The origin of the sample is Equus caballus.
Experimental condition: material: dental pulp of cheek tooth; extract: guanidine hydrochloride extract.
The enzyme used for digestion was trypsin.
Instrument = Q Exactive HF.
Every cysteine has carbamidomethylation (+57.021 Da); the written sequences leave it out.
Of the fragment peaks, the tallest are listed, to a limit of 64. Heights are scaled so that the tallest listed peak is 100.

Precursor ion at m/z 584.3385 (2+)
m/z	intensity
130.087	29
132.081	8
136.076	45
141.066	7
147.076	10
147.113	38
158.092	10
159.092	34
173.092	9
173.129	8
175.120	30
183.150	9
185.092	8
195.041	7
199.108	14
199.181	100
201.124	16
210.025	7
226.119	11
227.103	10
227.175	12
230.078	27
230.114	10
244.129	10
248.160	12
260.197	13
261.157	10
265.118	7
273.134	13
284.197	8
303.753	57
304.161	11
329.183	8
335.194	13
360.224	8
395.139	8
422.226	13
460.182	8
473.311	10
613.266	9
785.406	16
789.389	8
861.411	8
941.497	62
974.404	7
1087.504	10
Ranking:
  IIGVSLYSSTK 0.99
Modifications: none
Molecular formula: C53H90N12O17
Calculated monoisotopic mass: 1166.6547 Da
Precursor error: +6.6 ppm
Intensity explained: 50%
From protein: Quinone oxidoreductase (CRYZ, F6WB51)
Location: 266-276
Protein's organism: Equus caballus
Fragment assignments:
199.18,a2
941.50,y9
136.08,Imm-Y
147.11,y1
130.09,y1-NH3
201.12,int SL
785.41,y7
422.23,y4
335.19,y3
227.18,b2
248.16,y2
226.12,int GVS-H2O
244.13,int GVS
284.20,b3
173.13,int SL-CO